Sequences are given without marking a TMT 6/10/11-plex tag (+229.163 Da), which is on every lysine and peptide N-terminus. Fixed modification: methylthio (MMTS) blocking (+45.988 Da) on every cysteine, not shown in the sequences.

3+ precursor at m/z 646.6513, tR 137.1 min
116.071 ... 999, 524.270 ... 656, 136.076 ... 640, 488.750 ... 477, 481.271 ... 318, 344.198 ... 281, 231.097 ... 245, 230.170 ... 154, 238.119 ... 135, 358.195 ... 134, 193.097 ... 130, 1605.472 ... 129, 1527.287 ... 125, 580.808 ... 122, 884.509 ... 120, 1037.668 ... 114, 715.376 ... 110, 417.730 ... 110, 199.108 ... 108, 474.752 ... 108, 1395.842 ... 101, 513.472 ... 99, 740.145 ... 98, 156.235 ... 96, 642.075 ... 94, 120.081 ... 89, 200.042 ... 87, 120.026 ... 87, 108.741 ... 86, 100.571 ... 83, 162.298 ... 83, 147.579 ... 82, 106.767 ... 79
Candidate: HNPHFNALPTGYEDP
Confidence: very high
Could also be: none found
PTMs: only the fixed ones; Theoretical neutral mass: 1936.9271 Da; Error: +2.6 ppm; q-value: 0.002; Species: Oryctolagus cuniculus; Measured neutral mass: 1936.932 Da; Order not shown by the fragments: H1-N2, P3-H4, F5-N6, P9-E13
Annotated peaks:
116.071,y(1)
120.081,Imm-F
136.076,Imm-Y
199.108,internal PT
230.170,intact tag
231.097,y(2)
358.195,b(4)^2
481.271,b(2)
488.750,b(6)^2
524.270,b(7)^2
580.808,b(8)^2
715.376,b(4)

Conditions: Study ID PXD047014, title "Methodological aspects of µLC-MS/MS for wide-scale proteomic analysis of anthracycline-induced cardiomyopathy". The sample under study is from Oryctolagus cuniculus. The study tests whether microflow LC-MS/MS can replace nanoflow LC-MS/MS for deep TMT-based proteomics, applied to rabbit left ventricular myocardium from severe daunorubicin-induced cardiomyopathy. Three daunorubicin-treated and three saline control rabbits were TMT-labelled, pooled, and analysed after 1D or 2D (high-pH fractionation) separation. LV myocardium lysed in SDC/urea, TCEP/MMTS, acetone precipitation, Lys-C/trypsin digestion, TMT 10-plex labelling and pooling, high-pH reversed-phase fractionation, microflow (HALO C18, 1 mm) or nanoflow LC on Q Exactive Plus, positive mode MS2. The sample: strain: New Zealand White; material: left ventricular myocardium; tmt channels: daunorubicin-treated and saline control, 3 animals each. The protease used was trypsin. Ion dissociation was performed by HCD.